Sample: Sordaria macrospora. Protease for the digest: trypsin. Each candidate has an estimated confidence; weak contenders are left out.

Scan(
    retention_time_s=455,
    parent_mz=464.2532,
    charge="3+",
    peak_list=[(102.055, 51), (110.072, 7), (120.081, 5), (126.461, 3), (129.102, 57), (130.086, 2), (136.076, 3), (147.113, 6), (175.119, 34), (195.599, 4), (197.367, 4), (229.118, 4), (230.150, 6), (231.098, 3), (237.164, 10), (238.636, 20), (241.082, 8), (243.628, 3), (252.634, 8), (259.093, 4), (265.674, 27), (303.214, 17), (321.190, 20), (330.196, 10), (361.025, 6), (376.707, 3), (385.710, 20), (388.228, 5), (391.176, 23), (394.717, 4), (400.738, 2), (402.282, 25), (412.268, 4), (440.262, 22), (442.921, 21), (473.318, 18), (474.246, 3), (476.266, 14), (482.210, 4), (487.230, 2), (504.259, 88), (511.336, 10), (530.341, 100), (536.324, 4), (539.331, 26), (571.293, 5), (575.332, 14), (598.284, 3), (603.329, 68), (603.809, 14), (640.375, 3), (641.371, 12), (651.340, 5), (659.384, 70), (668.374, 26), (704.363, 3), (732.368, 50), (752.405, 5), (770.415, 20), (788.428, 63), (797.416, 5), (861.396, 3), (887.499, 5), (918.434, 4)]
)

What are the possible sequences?
* RM[Oxidation]SLVEEGAVKR, probability 99%

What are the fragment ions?
175.119 [y1 +R], 303.214 [y2 +K], 402.282 [y3 +V], 473.318 [y4 +A], 237.164 [y4(2+)], 530.341 [y5 +G], 265.674 [y5(2+)], 659.384 [y6 +E], 330.196 [y6(2+)], 788.428 [y7 +E], 394.717 [y7(2+)], 887.499 [y8 +V], 391.176 [b3 +RM[Oxidation]S], 504.259 [b4 +L], 252.634 [b4(2+)], 603.329 [b5 +V], 732.368 [b6 +E], 918.434 [b8 +EG], 641.371 [y6-18], 321.190 [y6-18(2+)], 770.415 [y7-18], 385.710 [y7-18(2+)], 440.262 [b4-64], 487.230 [b4-17], 243.628 [b4-18(2+)], 539.331 [b5-64], 668.374 [b6-64], 797.416 [b7-64], 476.266 [a4], 575.332 [a5], 442.921 [p-64(3+)], 229.118 [internal VE], 231.098 [internal EE-28], 241.082 [internal EE-18], 259.093 [internal EE], 102.055 [immonium E]

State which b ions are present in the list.
b3, b4, b5, b6 and b8.

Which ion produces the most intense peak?
Assignment for m/z 530.341: y5, i.e. the last 5 residues (GAVKR), charge 1+.

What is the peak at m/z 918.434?
The peak at m/z 918.434 is b8: the first 8 residues (RMSLVEEG), charge 1+.